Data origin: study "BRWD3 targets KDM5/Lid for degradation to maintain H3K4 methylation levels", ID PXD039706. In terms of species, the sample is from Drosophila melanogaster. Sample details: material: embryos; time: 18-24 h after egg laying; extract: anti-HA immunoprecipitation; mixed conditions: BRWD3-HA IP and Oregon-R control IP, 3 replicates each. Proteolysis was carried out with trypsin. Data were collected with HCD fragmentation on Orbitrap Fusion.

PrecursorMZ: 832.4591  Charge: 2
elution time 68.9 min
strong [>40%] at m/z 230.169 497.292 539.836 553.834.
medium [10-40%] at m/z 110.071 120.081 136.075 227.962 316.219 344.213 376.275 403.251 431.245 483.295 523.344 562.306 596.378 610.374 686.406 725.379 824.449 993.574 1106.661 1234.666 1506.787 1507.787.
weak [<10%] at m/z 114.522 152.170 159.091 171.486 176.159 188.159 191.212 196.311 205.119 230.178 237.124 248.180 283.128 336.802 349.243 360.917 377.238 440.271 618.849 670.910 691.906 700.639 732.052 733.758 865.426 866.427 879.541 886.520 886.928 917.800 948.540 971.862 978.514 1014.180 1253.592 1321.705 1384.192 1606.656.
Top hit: (tmt)-NSPSYSLYFK(tmt)
Probability correct: 0.99
Modifications: a TMT 6/10/11-plex tag on the N-terminus and a TMT 6/10/11-plex tag on K10 | Elemental formula: C73[13C]8H120N14[15N]2O21 | Share of listed intensity explained: 32% | Bonds covered: 7 of 9 | Measured neutral mass: 1662.904 Da | Stretches of unproven order: P3-Y5
Ion assignments: imm(F) 120.081, imm(Y) 136.075, intact tag 230.169, a1 316.219, b1 344.213, y1 376.275, a2 403.251, b2 431.245, y2 523.344, y3 686.406, b6 865.426, b6 isotope 866.427, y5 886.520, b7 978.514